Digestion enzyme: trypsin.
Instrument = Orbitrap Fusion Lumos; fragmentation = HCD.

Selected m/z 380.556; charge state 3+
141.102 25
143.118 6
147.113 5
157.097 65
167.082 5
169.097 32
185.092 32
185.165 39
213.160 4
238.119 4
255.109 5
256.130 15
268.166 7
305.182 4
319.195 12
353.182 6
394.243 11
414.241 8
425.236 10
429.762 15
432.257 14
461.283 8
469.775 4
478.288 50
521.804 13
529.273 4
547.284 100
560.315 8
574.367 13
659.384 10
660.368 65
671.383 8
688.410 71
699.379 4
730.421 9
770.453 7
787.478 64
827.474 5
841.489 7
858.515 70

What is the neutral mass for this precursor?
Result 1138.646 Da; calc: (m/z − 1.00728) × 3.

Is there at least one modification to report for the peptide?
No, nothing to report.

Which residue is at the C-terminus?
Lysine, written K.

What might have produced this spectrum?
PSPAVNLRTGK
Posterior probability: 99%
Runners-up: none found

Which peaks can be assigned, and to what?
internal PA-CO at 141.102; y1 at 147.113; a2 at 157.097; b2-H2O at 167.082; internal PA at 169.097; b2 at 185.092; internal SPA-H2O at 238.119; internal SPA at 256.130; internal PAV at 268.166; y3 at 305.182; y9³⁺ at 319.195; b4 at 353.182; y7²⁺ at 394.243; y8²⁺ at 429.762; y4 at 461.283; y9-NH3²⁺ at 469.775; y9²⁺ at 478.288; y10²⁺ at 521.804; y5 at 574.367; y6-NH3 at 671.383; y6 at 688.410; y7-NH3 at 770.453; y7 at 787.478; y8-NH3 at 841.489; y8 at 858.515